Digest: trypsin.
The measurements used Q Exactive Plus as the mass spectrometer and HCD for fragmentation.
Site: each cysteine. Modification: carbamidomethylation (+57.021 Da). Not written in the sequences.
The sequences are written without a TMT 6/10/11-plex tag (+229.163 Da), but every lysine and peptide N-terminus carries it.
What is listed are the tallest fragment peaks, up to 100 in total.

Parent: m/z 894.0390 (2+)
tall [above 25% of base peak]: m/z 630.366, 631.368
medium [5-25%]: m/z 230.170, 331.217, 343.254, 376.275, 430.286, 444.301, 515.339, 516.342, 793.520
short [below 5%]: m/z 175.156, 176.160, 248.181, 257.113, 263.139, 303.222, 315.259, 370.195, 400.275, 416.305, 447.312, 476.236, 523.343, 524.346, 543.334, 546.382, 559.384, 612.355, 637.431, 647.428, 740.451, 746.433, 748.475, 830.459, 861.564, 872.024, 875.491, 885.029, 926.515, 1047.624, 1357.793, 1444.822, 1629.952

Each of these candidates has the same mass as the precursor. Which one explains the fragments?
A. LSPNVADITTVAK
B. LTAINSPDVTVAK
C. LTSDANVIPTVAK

A fits best.

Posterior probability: 99%
Matched peaks: y1 (376.275); y2 (447.312); y3 (546.382); y4 (647.428); y5 (748.475); y6 (861.564); y8 (1047.624); y11 (1357.793); y12 (1444.822); b1 (343.254); b2 (430.286); b5 (740.451); b7 (926.515); a1 (315.259); prec-H2O^2 (885.029); intact tag (230.170)